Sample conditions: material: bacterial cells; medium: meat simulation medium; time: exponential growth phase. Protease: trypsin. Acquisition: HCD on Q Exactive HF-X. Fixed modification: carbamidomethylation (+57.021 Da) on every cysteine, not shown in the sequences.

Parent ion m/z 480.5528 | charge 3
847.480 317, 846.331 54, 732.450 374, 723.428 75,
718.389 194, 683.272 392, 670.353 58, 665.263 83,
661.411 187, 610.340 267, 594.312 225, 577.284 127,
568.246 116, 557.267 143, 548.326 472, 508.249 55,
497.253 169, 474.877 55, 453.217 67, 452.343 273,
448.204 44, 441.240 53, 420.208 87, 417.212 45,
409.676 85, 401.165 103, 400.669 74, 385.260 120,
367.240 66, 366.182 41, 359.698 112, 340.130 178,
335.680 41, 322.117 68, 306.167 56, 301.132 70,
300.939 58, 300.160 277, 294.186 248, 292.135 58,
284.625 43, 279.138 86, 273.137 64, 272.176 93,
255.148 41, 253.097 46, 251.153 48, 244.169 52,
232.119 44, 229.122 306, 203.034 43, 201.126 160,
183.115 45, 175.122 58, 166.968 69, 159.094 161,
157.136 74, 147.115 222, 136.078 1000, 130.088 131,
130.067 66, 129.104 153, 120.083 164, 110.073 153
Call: SDHLDDYNWFK (very strong)
Mods: none
Molecular formula: C66H86N16O21
Calculated monoisotopic mass: 1438.6153 Da
Precursor mass error: +14.7 ppm
Backbone bonds with an ion: 7 of 10
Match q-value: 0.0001
Observed mass: 1438.637 Da
Residues the ladder does not order: S1-H3, N8-W9
Peak annotations: 147.115 (y1) | 294.186 (y2) | 594.312 (y4) | 340.130 (b3) | 453.217 (b4) | 568.246 (b5) | 284.625 (b5^2) | 683.272 (b6) | 846.331 (b7) | 129.104 (y1-H2O) | 130.088 (y1-NH3) | 577.284 (y4-NH3) | 322.117 (b3-H2O) | 665.263 (b6-H2O) | 474.877 (precursor-NH3^3) | 366.182 (DHL internal) | 448.204 (NWF internal) | 110.073 (immonium H) | 120.083 (immonium F) | 136.078 (immonium Y) | 159.094 (immonium W)